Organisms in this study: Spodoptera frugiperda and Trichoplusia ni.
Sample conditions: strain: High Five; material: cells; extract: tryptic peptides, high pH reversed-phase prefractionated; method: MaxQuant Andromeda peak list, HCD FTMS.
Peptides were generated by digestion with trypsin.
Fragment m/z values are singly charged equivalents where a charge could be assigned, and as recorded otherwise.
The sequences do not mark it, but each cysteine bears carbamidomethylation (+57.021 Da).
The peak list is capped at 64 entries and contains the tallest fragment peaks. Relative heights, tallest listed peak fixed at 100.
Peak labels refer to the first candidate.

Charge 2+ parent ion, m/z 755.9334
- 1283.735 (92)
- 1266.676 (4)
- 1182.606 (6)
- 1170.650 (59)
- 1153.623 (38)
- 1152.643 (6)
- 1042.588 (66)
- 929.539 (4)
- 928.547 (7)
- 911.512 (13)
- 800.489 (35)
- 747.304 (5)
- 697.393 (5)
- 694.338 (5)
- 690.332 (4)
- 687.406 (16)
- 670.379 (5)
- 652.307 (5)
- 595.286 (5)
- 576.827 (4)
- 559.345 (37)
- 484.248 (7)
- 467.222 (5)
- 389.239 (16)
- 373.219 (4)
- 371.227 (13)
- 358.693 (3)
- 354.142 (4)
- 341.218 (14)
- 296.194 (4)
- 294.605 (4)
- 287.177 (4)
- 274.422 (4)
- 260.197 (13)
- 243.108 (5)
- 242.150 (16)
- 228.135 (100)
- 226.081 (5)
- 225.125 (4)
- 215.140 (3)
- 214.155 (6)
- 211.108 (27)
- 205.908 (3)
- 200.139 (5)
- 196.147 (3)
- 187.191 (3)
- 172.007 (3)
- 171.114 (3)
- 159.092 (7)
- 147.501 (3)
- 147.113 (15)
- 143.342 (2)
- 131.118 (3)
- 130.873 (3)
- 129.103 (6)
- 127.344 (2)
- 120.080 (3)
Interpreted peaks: y1-H2O 129.103, y1 147.113, int(GI) 171.114, a2 200.139, b2-NH3 211.108, int(QI-CO) 214.155, b2 228.135, int(QI) 242.150, int(QN) 243.108, y2 260.197, b3 341.218, y3-H2O 371.227, y3 389.239, int(QIQN) 484.248, y5 559.345, y10-H2O²⁺ 576.827, y6-NH3 670.379, y6 687.406, y12-H2O²⁺ 697.393, y7 800.489, y8-NH3 911.512, y8 928.547, y9 1042.588, y10-H2O 1152.643, y10-NH3 1153.623, y10 1170.650, y11 1283.735
Sequences that fit:
#1 VQIQNQLQGIELK (confidence 99%)
Chemical formula: C66H115N19O21
Monoisotopic mass: 1509.8515 Da
Precursor mass error: +0.5 ppm
Intensity explained: 84%
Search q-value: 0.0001